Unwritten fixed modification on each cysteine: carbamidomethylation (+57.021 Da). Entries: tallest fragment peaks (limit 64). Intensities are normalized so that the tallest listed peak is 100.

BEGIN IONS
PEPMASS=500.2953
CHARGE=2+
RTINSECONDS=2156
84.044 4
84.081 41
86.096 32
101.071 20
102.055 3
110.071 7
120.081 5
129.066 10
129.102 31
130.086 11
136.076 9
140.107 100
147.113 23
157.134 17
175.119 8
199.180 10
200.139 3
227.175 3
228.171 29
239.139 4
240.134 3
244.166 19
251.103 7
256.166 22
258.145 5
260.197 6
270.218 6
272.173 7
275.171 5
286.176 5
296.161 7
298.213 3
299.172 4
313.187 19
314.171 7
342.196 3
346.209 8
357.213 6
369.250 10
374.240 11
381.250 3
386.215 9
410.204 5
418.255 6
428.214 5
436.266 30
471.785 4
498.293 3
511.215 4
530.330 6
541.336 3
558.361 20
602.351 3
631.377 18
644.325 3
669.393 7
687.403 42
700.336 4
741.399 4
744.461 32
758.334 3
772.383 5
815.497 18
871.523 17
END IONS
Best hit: GAK(+56.03)EK(+56.03)NLK (fairly confident, 90%)
Modified residues: propionylation on K3 and propionylation on K5; Molecular formula: C44H78N12O14; Mass error: +0.0 ppm; Bond coverage: 7 of 7; Protein match: Small ribosomal subunit protein uS10 (RPS20, P60866); Residues: 42-49; Organism: Homo sapiens; Precursor neutral mass: 998.576 Da
Fragment annotation: {"y5": 687.403, "Imm-K-17": 84.081, "Imm-L/I": 86.096, "y1-18": 129.102, "y6^2": 436.266, "y1": 147.113, "a2": 101.071, "y4": 558.361, "b3": 313.187, "y6": 871.523, "y1-17": 130.086, "y3": 374.240, "b2": 129.066, "y5-18": 669.393, "b3-17": 296.161, "y2": 260.197, "y3-17": 357.213, "int(EK(+56.03)N)": 428.214, "int(EK(+56.03)N-18)": 410.204, "y7^2": 471.785, "Imm-E-18": 84.044, "int(K(+56.03)EK(+56.03))": 498.293, "Imm-E": 102.055, "y4-17": 541.336}

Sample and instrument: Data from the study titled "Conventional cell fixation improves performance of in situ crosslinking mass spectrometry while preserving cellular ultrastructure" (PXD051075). Organisms in this study: Escherichia coli and Homo sapiens. Experimental condition: strain: A549; material: cells; treatment: 4% formaldehyde fixation; dose: 1 mM labeling reagent; time: 30 min labeling; medium: Ham's F-12K with 10% FBS. Digestion enzyme: trypsin. Run on Orbitrap Eclipse, fragmented with HCD.